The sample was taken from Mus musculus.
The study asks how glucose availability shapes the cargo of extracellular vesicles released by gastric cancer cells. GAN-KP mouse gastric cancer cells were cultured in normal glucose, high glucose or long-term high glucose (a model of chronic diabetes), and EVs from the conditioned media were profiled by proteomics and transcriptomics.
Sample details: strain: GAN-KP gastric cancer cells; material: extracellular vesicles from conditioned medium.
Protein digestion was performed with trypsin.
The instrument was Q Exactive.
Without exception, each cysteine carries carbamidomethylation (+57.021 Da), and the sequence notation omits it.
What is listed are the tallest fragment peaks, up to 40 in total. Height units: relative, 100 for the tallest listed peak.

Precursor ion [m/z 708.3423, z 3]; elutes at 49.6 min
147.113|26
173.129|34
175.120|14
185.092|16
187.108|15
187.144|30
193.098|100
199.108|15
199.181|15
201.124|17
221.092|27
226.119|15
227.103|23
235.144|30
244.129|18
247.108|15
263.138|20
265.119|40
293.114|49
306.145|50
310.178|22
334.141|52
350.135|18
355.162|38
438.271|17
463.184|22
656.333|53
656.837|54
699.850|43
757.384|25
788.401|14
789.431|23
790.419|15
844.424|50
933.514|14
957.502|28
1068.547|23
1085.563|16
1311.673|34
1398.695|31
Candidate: [Acetyl]-AGYEYVSPEQLSGFDKYK [secure, 99%]
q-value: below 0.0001
Protein match: Ethanolaminephosphotransferase 1 (Selenoi, Q80TA1)
Species: Mus musculus
Residues the ladder does not order: A1-Y3, Y5-V6, P8-E9, G13-D15
Ion assignments: 147.113 is y(1) | 173.129 is LS-CO internal | 185.092 is SP internal | 187.108 is VS internal | 193.098 is GY-CO internal | 199.108 is PE-CO internal | 201.124 is LS internal | 221.092 is GY internal | 227.103 is PE internal | 235.144 is YV-CO internal | 244.129 is DK internal | 263.138 is YV internal | 265.119 is YE-CO internal | 293.114 is YE internal | 306.145 is a(3) | 310.178 is y(2) | 334.141 is b(3) | 350.135 is GYE internal | 355.162 is PEQ internal | 438.271 is y(3) | 463.184 is b(4) | 656.333 is y(11)++ | 656.837 is y(11)++ iso1 | 699.850 is y(12)++ | 757.384 is y(6) | 844.424 is y(7) | 957.502 is y(8) | 1068.547 is y(9)-NH3 | 1085.563 is y(9) | 1311.673 is y(11) | 1398.695 is y(12)